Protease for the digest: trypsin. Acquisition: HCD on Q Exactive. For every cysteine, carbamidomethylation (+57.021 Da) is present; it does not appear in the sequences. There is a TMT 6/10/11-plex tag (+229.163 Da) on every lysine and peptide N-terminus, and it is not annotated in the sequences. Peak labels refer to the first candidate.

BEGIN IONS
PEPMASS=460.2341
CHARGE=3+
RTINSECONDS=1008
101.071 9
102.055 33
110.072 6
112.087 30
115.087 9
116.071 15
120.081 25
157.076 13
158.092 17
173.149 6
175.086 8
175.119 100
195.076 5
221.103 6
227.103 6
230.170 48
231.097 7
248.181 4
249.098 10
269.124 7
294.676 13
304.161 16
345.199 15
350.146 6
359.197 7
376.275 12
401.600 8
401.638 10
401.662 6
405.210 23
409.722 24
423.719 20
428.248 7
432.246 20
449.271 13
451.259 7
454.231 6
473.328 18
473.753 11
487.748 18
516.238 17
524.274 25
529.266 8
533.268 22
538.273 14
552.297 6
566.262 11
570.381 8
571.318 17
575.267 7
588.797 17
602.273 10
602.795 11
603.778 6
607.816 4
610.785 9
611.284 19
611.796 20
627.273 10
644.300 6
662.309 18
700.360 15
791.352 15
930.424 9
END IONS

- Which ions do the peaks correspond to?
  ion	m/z
y1 +R	175.119
y2 +E	304.161
y3 +T	405.210
y4 +Q	533.268
y5 +E	662.309
y6 +E	791.352
b1 +W(ox)	432.246
b2^2+ +R	294.676
b3^2+ +E	359.197
b4^2+ +E	423.719
b5^2+ +Q	487.748
b6^2+ +T	538.273
b7^2+ +E	602.795
y1-NH3	158.092
y4-NH3	516.238
y5-H2O	644.300
y7-NH3	930.424
b2-NH3	571.318
b3-NH3	700.360
b6-H2O^2+	529.266
precursor-H2O^3+	454.231
internal TE	231.097
immonium Q	101.071
immonium E	102.055
immonium R-NH3	112.087
intact tag	230.170

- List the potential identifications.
  W(ox)REEQTER
Estimated confidence: 0.90

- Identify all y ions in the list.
  y1, y2, y3, y4, y5 and y6.

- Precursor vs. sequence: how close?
  Using the theoretical m/z of 460.2353, one obtains an error of -2.5 ppm.